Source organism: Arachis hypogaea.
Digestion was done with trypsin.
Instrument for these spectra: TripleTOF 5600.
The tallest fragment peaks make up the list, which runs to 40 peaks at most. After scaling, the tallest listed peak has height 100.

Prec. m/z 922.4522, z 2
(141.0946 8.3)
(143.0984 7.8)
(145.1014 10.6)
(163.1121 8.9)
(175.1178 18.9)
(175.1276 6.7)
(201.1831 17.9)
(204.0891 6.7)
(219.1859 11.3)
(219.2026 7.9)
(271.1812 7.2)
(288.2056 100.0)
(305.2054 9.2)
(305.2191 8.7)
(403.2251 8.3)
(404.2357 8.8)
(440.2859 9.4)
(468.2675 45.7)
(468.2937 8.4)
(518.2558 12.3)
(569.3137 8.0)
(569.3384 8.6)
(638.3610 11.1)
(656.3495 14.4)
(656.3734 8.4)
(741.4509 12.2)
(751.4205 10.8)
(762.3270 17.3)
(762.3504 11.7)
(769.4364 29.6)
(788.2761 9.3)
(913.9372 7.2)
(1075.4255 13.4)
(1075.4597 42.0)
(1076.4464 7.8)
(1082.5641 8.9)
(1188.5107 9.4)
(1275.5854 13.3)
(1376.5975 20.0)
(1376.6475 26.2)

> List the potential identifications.
(+304.21)-YTSLPTDEDDDIR
ID confidence: confident, 99%

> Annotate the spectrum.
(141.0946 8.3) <unassigned>
(143.0984 7.8) <unassigned>
(145.1014 10.6) <unassigned>
(163.1121 8.9) <unassigned>
(175.1178 18.9) <y1>
(175.1276 6.7) <unassigned>
(201.1831 17.9) <unassigned>
(204.0891 6.7) <unassigned>
(219.1859 11.3) <unassigned>
(219.2026 7.9) <unassigned>
(271.1812 7.2) <y2-NH3>
(288.2056 100.0) <y2>
(305.2054 9.2) <unassigned>
(305.2191 8.7) <unassigned>
(403.2251 8.3) <y3>
(404.2357 8.8) <unassigned>
(440.2859 9.4) <a1>
(468.2675 45.7) <b1>
(468.2937 8.4) <unassigned>
(518.2558 12.3) <y4>
(569.3137 8.0) <b2>
(569.3384 8.6) <unassigned>
(638.3610 11.1) <unassigned>
(656.3495 14.4) <b3>
(656.3734 8.4) <unassigned>
(741.4509 12.2) <unassigned>
(751.4205 10.8) <b4-H2O>
(762.3270 17.3) <y6>
(762.3504 11.7) <unassigned>
(769.4364 29.6) <b4>
(788.2761 9.3) <unassigned>
(913.9372 7.2) <p-NH3 2+>
(1075.4255 13.4) <unassigned>
(1075.4597 42.0) <y9>
(1076.4464 7.8) <unassigned>
(1082.5641 8.9) <b7>
(1188.5107 9.4) <unassigned>
(1275.5854 13.3) <y11>
(1376.5975 20.0) <y12>
(1376.6475 26.2) <unassigned>

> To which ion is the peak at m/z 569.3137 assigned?
m/z 569.3137 is labelled b2, which refers to the first 2 residues (YT), charge 1+.